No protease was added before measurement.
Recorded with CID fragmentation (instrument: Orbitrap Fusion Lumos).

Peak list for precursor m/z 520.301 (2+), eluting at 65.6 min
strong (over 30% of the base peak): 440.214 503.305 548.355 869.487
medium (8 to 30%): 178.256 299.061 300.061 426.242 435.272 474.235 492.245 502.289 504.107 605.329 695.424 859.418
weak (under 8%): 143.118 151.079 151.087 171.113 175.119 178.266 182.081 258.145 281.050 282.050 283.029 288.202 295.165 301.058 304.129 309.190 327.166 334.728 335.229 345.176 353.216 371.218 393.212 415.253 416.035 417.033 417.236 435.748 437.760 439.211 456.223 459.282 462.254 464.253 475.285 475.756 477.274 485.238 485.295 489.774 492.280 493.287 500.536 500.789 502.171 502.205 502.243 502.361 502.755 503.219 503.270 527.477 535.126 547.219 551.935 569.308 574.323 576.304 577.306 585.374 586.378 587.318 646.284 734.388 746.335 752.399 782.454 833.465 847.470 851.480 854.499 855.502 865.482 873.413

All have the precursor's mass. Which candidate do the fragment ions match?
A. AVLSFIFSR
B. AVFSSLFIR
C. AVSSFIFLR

C. b and y ions matched in the spectrum: 4 for A, 10 for B and 14 for C.

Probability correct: 99%
Peak identities: 869.487 y7, 548.355 y4, 435.272 y3, 695.424 y5, 492.245 b5, 426.242 y7-H2O 2+, 474.235 b5-H2O, 605.329 b6, 782.454 y6, 288.202 y2, 171.113 b2, 865.482 b8, 752.399 b7, 587.318 b6-H2O, 327.166 b4-H2O, 143.118 a2, 175.119 y1, 258.145 b3, 847.470 b8-H2O, 345.176 b4, 734.388 b7-H2O, 464.253 a5, 851.480 y7-H2O